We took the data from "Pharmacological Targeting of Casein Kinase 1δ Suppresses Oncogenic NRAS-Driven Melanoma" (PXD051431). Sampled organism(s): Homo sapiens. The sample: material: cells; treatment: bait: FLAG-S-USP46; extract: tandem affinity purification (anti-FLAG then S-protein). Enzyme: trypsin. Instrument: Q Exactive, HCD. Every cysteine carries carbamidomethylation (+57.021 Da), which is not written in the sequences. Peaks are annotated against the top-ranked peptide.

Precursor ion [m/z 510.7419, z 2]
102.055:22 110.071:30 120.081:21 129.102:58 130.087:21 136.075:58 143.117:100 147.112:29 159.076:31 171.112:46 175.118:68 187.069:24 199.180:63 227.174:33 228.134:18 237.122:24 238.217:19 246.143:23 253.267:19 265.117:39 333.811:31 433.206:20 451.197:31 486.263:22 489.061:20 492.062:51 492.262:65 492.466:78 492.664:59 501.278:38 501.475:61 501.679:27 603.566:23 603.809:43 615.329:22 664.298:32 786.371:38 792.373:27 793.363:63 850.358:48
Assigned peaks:
175.118  y1 +R
451.197  y3 +M[+15.9949]E
664.298  y5 +NV
793.363  y6 +E
850.358  y7 +G
171.112  b2 +GL
228.134  b3 +G
486.263  y4-CH4SO
786.371  y7-CH4SO
143.117  a2
102.055  immonium E
Match: GLGENVM[+15.9949]ER 99%
Molecular formula: C40H69N13O16S
Intensity explained: 32%
Backbone bonds with an ion: 5 of 8
Neutral mass: 1019.469 Da
Cleavage: one end was not made by the enzyme